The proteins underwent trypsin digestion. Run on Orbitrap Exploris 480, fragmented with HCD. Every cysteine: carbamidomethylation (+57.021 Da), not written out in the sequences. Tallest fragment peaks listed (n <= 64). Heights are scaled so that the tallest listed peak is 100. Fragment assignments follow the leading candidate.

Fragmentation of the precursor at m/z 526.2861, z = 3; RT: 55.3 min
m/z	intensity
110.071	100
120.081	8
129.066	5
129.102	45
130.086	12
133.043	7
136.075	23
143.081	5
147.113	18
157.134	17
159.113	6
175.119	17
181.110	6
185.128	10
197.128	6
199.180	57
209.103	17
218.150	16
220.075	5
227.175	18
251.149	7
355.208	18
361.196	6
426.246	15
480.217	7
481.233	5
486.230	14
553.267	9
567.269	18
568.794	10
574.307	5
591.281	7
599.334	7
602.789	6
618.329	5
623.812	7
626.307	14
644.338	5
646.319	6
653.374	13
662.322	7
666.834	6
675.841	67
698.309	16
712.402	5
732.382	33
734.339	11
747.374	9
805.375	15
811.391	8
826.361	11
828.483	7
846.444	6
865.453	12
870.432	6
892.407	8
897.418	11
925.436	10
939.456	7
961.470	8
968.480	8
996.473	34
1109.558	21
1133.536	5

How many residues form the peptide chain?
Number of residues: 15.

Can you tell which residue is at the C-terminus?
Lysine (K)

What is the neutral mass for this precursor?
Taking the proton mass 1.00728 off the m/z and then multiplying by 3 gives 1575.836 Da.

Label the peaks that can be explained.
110.071 immonium H | 129.066 int. GA | 129.102 y(1)-H2O | 130.086 y(1)-NH3 | 147.113 y(1) | 181.110 int. AH-CO | 199.180 a(2) | 209.103 int. AH | 218.150 y(2) | 227.175 b(2) | 355.208 y(3) | 426.246 y(4) | 486.230 int. VDRD | 568.794 y(11)^2 | 626.307 y(12)^2 | 653.374 y(7) | 666.834 y(13)-H2O^2 | 675.841 y(13)^2 | 712.402 b(6) | 732.382 y(14)^2 | 865.453 y(9)

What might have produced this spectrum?
ILVDRDPDGAVAHAK
Estimated confidence: very high
Probably mixed in: ALAAAGYDVEKNNSR (3+, m/z 526.93): 175.119 y(1) | 185.128 b(2) | 618.329 y(5) | 747.374 y(6) | 846.444 y(7) | 961.470 y(8)